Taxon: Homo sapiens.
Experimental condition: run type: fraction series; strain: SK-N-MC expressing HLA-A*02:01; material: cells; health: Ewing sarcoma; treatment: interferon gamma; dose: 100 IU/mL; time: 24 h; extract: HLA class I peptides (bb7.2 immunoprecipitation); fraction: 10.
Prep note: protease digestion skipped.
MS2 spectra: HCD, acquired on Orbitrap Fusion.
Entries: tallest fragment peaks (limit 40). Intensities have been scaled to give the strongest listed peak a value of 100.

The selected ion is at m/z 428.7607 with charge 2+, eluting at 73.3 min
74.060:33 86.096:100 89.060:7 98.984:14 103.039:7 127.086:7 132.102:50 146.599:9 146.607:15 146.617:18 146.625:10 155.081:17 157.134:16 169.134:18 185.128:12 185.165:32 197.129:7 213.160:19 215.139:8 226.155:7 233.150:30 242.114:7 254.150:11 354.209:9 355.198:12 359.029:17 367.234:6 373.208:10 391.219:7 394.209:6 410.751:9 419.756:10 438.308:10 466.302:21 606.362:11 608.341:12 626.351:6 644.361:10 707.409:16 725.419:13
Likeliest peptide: VLGPVGTTL, probability 99%
Modified residues: none
Calculated monoisotopic mass: 855.5066 Da
Precursor error: +0.3 ppm
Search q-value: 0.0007
Species: Homo sapiens
Residues the ladder does not order: V1-L2, G3-P4, G6-T7
Fragment assignments:
y1 132.102
y2 233.150
y4 391.219
y7 644.361
b2 213.160
b4 367.234
b5 466.302
b8 725.419
y2-H2O 215.139
y4-H2O 373.208
y7-H2O 626.351
b7-H2O 606.362
b8-H2O 707.409
a2 185.165
a5 438.308
precursor-H2O++ 419.756
int(GP-CO) 127.086
int(GP) 155.081
int(PV-CO) 169.134
int(PV) 197.129
int(GPV) 254.150
int(PVGT) 355.198
T immonium 74.060
L/I immonium 86.096